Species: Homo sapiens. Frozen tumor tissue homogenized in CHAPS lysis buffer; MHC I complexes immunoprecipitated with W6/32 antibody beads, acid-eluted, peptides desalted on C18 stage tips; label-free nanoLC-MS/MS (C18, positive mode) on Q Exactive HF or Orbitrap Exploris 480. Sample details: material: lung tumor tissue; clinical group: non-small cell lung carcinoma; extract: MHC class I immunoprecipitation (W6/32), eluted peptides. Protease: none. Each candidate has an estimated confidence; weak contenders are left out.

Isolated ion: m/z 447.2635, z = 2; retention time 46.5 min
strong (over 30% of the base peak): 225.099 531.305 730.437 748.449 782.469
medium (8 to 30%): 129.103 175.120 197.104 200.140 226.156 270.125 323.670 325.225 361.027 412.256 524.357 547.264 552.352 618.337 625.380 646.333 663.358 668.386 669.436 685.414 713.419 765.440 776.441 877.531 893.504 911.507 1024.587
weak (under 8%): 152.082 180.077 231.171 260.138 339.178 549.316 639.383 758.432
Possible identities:
- HSPKVNLV | 0.98
Formula: C40H68N12O11
Error: -0.7 ppm
Matched intensity: 36%
Backbone bonds with an ion: 4 of 7
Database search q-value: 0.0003
Species: Homo sapiens
Order not shown by the fragments: H1-S2, P3-V5
Ions assigned: a2 197.104 | b2 225.099 | y2 231.171 | b6-NH3++ 323.670 | internal PKV 325.225 | internal SPKV 412.256 | b5-H2O 531.305 | b5 549.316 | internal PKVNL 552.352 | b6-NH3 646.333 | b6 663.358 | y6 669.436 | a7 748.449 | b7-H2O 758.432 | b7 776.441